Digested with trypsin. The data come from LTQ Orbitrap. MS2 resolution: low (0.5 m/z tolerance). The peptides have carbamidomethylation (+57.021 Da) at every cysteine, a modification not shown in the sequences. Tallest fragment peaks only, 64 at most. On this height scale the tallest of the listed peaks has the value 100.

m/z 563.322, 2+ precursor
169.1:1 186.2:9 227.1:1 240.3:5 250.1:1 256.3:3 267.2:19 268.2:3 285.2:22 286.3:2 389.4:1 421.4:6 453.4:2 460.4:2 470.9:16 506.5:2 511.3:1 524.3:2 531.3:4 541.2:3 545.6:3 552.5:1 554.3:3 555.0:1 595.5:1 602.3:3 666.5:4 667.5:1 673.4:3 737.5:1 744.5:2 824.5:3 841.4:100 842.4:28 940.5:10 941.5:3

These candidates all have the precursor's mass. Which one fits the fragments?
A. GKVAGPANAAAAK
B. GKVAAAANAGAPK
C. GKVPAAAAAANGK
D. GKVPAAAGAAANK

GKVPAAAAAANGK, listed as C. How many b and y ions match? 7 for A, 7 for B, 17 for C and 13 for D.

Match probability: 99%
Annotation:
- b2-NH3, 169.1
- b2, 186.2
- b3-H2O, 267.2
- b3, 285.2
- y10^2, 421.4
- b5, 453.4
- y5, 460.4
- y11^2, 470.9
- b6, 524.3
- y6, 531.3
- precursor-H2O^2, 554.3
- b7, 595.5
- y7, 602.3
- b8, 666.5
- b8+i, 667.5
- y8, 673.4
- b9, 737.5
- y9, 744.5
- y10-NH3, 824.5
- y10, 841.4
- y10+i, 842.4
- y11, 940.5
- y11+i, 941.5